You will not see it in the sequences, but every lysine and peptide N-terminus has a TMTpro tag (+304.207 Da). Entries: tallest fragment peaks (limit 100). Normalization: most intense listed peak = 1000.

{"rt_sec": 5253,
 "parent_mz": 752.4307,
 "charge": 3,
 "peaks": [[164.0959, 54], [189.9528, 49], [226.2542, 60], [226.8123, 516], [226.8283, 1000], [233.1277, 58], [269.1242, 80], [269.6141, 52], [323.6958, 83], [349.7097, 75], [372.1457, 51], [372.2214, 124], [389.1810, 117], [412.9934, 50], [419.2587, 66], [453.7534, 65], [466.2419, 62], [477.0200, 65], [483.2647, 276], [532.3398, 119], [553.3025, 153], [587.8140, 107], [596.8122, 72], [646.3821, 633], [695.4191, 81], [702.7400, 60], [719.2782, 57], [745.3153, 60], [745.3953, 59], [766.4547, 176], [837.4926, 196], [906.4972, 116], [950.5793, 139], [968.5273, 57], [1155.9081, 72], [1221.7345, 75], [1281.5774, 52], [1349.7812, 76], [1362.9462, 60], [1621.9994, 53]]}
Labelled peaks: 483.2647 y4 | 695.4191 y6 | 766.4547 y7 | 837.4926 y8 | 950.5793 y9 | 1221.7345 y12 | 1349.7812 y13 | 419.2587 b1 | 532.3398 b2 | 646.3821 b3 | 906.4972 b5 | 466.2419 y4-NH3 | 389.1810 int(PYQ)
Ranked matches:
  NLNPYQASLIAAVLPNPR | low
  NINPYQASLIAAVLPNPR | low
I/L variants: identical fragment masses.
Observed mass: 2254.270 Da

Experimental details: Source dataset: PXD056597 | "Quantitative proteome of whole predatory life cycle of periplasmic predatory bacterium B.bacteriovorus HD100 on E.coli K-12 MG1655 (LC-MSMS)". organism=Bdellovibrio bacteriovorus HD100. Sample conditions: strain: HD100 and K-12 MG1655; material: cell pellet; genotype: wild type; medium: Ca/HEPES buffer. Protein cleavage by trypsin. Note that the instrument was Orbitrap Fusion Lumos.